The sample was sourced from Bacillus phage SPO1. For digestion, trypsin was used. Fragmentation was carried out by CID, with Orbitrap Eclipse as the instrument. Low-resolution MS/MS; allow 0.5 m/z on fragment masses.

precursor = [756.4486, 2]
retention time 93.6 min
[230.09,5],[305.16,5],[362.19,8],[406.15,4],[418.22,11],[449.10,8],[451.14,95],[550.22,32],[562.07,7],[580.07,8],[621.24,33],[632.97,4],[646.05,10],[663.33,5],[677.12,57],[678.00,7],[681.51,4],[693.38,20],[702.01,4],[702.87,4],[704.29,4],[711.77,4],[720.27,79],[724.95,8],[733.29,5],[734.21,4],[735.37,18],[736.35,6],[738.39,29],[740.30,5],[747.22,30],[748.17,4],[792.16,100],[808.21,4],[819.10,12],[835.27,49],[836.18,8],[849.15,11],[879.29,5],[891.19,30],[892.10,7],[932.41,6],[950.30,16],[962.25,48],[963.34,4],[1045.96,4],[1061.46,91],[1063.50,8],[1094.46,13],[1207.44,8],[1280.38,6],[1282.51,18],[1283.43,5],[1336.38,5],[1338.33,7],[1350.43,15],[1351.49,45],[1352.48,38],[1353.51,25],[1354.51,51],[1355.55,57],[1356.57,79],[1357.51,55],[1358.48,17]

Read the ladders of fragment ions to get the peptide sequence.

The precursor is at m/z 756.4486, its charge is 2+, and its neutral mass is 1510.883 Da.

From the C-terminus, the y series, with water plus one proton (19.018) as its origin:
y1 451.14: +432.12 = K(+304.21)
y2 550.22: +99.08 = V
y3 621.24: +71.02 = A
y4 720.27: +99.03 = V
y5 835.27: +115.00 = D
y6 950.30: +115.03 = D
y7 1063.50: +113.20 = L/I
Gap from the last y ion to MH+: 448.39 = possibly G + S, after taking off the terminal +304.21 (order not shown)

Reading the b ions from the N-terminus, with a proton (1.007) as the start:
b2 449.10: +448.09 = possibly G + S, after taking off the terminal +304.21 (order not shown)
b3 562.07: +112.97 = L/I
b4 677.12: +115.05 = D
b5 792.16: +115.04 = D
b6 891.19: +99.03 = V
b7 962.25: +71.06 = A
b8 1061.46: +99.21 = V
Interval from the last b ion to the full peptide (MH+ less H2O): 432.42 = K(+304.21)

What the steps support is [448.09]LDDVAVK(+304.21); they leave the rest open. Mass does not tell L from I, so L stands for either.

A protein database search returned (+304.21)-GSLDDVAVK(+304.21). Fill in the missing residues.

The gap of 448.09 is (+304.21)-GS, calculated 448.261.
Peptide mass: 1510.885 Da (calculated).

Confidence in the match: 0.99
Assignments:
792.16  b5
451.14  y1
1061.46  b8
720.27  y4
677.12  b4
835.27  y5
962.25  b7
621.24  y3
550.22  y2
747.22  parent-H2O++
891.19  b6
950.30  y6
418.22  y5++
1063.50  y7
449.10  b2
836.18  y5 isotope
892.10  b6 isotope
562.07  b3
678.00  b4 isotope
932.41  y6-H2O
963.34  b7 isotope